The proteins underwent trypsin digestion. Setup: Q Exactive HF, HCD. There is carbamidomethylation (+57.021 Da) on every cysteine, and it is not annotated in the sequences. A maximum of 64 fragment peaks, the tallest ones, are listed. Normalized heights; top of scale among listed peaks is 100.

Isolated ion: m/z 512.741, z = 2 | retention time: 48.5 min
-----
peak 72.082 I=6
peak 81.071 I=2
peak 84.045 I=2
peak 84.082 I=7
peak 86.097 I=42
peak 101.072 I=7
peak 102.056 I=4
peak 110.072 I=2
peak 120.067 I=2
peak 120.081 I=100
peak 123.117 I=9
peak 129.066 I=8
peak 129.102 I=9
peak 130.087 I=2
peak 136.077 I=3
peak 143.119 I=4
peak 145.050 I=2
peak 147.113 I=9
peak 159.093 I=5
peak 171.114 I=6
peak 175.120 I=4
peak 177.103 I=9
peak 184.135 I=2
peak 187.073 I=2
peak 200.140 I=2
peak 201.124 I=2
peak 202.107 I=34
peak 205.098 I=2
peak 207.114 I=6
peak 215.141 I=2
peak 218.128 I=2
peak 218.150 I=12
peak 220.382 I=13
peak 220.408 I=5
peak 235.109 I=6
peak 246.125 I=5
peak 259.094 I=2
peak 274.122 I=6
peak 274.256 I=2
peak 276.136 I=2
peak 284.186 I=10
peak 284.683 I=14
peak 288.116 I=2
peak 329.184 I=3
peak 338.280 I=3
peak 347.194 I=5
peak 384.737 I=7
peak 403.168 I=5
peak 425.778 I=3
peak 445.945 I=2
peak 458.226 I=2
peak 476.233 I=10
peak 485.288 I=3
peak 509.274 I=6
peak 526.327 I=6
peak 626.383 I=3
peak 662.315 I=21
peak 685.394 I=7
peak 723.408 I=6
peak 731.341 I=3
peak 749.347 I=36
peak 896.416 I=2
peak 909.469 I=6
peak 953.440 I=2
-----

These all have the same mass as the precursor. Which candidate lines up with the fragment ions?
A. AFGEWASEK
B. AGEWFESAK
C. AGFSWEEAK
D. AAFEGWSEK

The peptide is AGFSWEEAK (C). Matched b and y ions per candidate: 4 for A, 5 for B, 10 for C and 2 for D.

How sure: very high
Annotation:
* 147.113 = y1
* 218.150 = y2
* 347.194 = y3
* 476.233 = y4
* 662.315 = y5
* 749.347 = y6
* 896.416 = y7
* 953.440 = y8
* 129.066 = b2
* 276.136 = b3
* 129.102 = y1-H2O
* 130.087 = y1-NH3
* 200.140 = y2-H2O
* 201.124 = y2-NH3
* 329.184 = y3-H2O
* 458.226 = y4-H2O
* 731.341 = y6-H2O
* 101.072 = a2
* 177.103 = internal GF-CO
* 205.098 = internal GF
* 207.114 = internal FS-CO
* 235.109 = internal FS
* 246.125 = internal SW-CO
* 259.094 = internal EE
* 274.122 = internal SW
* 84.045 = Imm-E-H2O
* 84.082 = Imm-K-NH3
* 102.056 = Imm-E
* 120.081 = Imm-F
* 159.093 = Imm-W